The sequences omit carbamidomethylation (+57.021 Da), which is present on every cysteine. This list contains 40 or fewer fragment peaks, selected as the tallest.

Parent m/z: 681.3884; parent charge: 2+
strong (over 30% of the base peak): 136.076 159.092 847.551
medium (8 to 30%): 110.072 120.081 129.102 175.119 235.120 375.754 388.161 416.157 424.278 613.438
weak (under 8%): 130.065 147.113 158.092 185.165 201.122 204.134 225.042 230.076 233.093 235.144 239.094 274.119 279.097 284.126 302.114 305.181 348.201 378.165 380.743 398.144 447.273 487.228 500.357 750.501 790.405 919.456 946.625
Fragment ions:
mz,ion
847.551,y7
159.092,W immonium
388.161,a4
175.119,y1
235.120,internal PH
375.754,y6 2+
613.438,y5
424.278,y7 2+
110.072,H immonium
416.157,b4
946.625,y8
500.357,y4
750.501,y6
447.273,internal VPHL
230.076,b3
302.114,internal DW
348.201,internal PHL
274.119,internal DW-CO
398.144,b4-H2O
158.092,y1-NH3
Assignment: GGDWVPHLVILR
Probability: 99%
PTMs: none; Elemental formula: C64H100N18O15; Intensity explained: 68%; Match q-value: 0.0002; Protein match: Actin-related protein 2/3 complex subunit (DPMN_024500, A0A9D4RBN6); Protein's organism: Dreissena polymorpha

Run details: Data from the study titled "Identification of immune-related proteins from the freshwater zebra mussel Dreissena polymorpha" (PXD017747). Species of origin: Dreissena polymorpha. Digestion of the proteins employed trypsin. Instrument: Q Exactive HF.